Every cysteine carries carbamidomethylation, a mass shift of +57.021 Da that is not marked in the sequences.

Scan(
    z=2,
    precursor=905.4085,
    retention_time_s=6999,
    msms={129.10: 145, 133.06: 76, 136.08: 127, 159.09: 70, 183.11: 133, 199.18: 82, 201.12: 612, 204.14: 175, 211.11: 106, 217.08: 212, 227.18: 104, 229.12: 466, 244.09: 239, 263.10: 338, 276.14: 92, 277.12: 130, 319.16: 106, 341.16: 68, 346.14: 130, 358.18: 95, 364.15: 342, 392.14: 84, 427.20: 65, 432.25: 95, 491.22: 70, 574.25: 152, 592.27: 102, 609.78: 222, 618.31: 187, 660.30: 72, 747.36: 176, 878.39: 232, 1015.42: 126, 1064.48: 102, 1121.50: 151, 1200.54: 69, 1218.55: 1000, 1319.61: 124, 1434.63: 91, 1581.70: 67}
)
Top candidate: EVFDTPGWMEGELDGK
Estimated confidence: confident
Other contenders: none
Theoretical neutral mass: 1808.7927 Da | Error: +5.4 ppm | Share of listed intensity explained: 82% | Backbone bonds with an ion: 12 of 15 | Source protein: SH3 domain-containing protein (NEMVEDRAFT_v1g23919, A7SC74) | Protein positions: 188-203 | Organism: Nematostella vectensis | Stretches of unproven order: E1-V2, G11-E12, G15-K16
Annotated peaks:
| m/z | ion |
|---|---|
| 204.14 | y2 |
| 319.16 | y3 |
| 432.25 | y4 |
| 618.31 | y6 |
| 747.36 | y7 |
| 878.39 | y8 |
| 1064.48 | y9 |
| 1121.50 | y10 |
| 1218.55 | y11 |
| 609.78 | y11(2+) |
| 1319.61 | y12 |
| 660.30 | y12(2+) |
| 1434.63 | y13 |
| 1581.70 | y14 |
| 229.12 | b2 |
| 491.22 | b4 |
| 592.27 | b5 |
| 129.10 | y1-H2O |
| 1200.54 | y11-H2O |
| 211.11 | b2-H2O |
| 358.18 | b3-H2O |
| 574.25 | b5-H2O |
| 201.12 | a2 |
| 217.08 | int(DT) |
| 263.10 | int(FD) |
| 341.16 | int(PGW) |
| 346.14 | int(FDT-H2O) |
| 364.15 | int(FDT) |
| 159.09 | imm W |

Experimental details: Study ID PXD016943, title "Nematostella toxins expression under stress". Organism of origin: Nematostella vectensis. Recorded for this sample: material: whole polyps (3 females pooled); strain: North Carolina population; treatment: control (20 °C, normal conditions). The sample was digested using trypsin. The fragmentation method was HCD, and the measurements were made on Q Exactive.